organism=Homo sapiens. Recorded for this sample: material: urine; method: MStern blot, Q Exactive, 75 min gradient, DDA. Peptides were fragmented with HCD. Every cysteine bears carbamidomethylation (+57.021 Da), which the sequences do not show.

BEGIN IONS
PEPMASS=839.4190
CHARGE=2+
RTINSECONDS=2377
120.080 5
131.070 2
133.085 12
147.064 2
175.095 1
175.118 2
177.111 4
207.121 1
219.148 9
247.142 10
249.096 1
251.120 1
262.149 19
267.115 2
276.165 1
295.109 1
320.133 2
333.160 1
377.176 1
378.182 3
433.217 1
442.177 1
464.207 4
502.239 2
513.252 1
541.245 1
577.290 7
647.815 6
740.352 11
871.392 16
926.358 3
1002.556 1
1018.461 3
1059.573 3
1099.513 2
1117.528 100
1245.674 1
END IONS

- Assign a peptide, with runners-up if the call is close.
  LGFDKVFMYLSDSR
Conf.: very strong, 99%

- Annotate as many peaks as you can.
  - y1, 175.118
- y2, 262.149
- y3, 377.176
- y4, 464.207
- y5, 577.290
- y6, 740.352
- y7, 871.392
- y8, 1018.461
- y9, 1117.528
- y9-H2O, 1099.513
- VF-CO internal, 219.148
- VF internal, 247.142
- MY-CO internal, 267.115
- MY internal, 295.109
- VFM internal, 378.182
- FMY internal, 442.177
- VFMY internal, 541.245
- Imm-F, 120.080

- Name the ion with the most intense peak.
  Identity of m/z 1117.528: y9 - the last 9 residues (VFMYLSDSR), charge 1+.